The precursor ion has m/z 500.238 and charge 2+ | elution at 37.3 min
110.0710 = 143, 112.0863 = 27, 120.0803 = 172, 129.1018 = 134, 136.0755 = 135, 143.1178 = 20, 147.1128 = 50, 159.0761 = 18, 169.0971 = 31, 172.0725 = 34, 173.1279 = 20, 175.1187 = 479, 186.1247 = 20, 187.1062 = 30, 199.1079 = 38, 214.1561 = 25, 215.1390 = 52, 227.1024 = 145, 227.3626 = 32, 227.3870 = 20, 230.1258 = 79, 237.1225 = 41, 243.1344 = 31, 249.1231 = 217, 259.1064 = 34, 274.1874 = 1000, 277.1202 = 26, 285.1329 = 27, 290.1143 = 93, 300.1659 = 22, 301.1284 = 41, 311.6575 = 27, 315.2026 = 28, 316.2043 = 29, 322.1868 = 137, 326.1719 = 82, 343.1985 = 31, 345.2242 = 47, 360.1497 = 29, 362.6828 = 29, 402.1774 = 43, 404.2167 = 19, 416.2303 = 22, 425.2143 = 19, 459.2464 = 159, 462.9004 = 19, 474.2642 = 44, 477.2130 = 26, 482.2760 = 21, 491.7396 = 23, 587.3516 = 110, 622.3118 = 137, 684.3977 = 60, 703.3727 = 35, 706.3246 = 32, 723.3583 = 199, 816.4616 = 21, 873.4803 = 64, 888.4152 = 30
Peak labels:
imm(H)	110.0710
imm(R-NH3)	112.0863
imm(F)	120.0803
imm(Y)	136.0755
y1	175.1187
a2	249.1231
b2-H2O	259.1064
b2	277.1202
HF internal	285.1329
YH internal	301.1284
y4++	311.6575
y2	322.1868
TYH internal	402.1774
y3	459.2464
y4	622.3118
y5-NH3	706.3246
y5	723.3583
Rank 1: EFTYHFR
How sure: 0.99
Explained intensity: 43%
Bonds covered: 5 of 6
Order not shown by the fragments: E1-F2

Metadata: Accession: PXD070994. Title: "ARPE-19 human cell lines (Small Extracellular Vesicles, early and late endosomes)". The biological material was derived from Homo sapiens. Experimental condition: strain: ARPE-19; material: late endosomes; genotype: wild type. Digestion of the proteins employed trypsin. Mass spectrometer: Q Exactive HF.